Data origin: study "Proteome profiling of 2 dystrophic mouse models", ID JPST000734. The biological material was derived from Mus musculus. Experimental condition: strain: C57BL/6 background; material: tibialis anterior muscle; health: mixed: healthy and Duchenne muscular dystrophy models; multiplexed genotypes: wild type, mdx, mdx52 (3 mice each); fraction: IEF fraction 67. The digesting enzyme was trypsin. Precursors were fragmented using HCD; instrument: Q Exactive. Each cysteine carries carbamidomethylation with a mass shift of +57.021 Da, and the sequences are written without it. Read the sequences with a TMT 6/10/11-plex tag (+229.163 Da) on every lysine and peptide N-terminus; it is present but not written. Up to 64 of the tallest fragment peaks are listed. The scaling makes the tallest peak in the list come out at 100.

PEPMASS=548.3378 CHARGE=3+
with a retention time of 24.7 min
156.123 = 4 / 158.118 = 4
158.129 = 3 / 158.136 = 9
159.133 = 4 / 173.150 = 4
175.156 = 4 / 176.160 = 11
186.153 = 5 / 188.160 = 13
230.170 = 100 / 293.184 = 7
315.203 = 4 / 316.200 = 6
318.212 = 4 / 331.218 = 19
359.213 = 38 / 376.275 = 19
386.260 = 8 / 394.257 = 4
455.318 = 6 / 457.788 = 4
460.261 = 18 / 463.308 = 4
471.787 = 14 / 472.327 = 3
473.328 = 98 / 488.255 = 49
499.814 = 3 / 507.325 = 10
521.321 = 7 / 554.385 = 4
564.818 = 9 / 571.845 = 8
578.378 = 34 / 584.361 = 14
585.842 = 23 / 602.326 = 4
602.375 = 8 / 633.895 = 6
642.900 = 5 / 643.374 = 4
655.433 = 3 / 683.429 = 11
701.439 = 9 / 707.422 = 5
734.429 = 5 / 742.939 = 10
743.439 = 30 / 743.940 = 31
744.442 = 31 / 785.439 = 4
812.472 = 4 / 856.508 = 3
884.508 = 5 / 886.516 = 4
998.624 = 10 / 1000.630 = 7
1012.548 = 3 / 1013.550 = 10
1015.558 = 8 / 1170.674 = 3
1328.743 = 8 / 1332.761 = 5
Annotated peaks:
376.275,y1+
473.328,y2+
602.375,y3+
701.439,y4+
578.378,y6++
642.900,y7++
359.213,b1+
488.255,b2+
471.787,b4++
521.321,b5++
1170.674,b6+
585.842,b6++
455.318,y2-H2O+
584.361,y3-H2O+
683.429,y4-H2O+
633.895,y7-H2O++
331.218,a1+
460.261,a2+
554.385,internal PKV
230.170,tag ion
Ranked matches:
- EEPKVEPK: 0.99
Theoretical neutral mass: 1641.9910 Da
Explained intensity: 59%
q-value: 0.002
Neutral mass: 1641.992 Da
Specificity: one end was not made by the enzyme
Residues the ladder does not order: P3-K4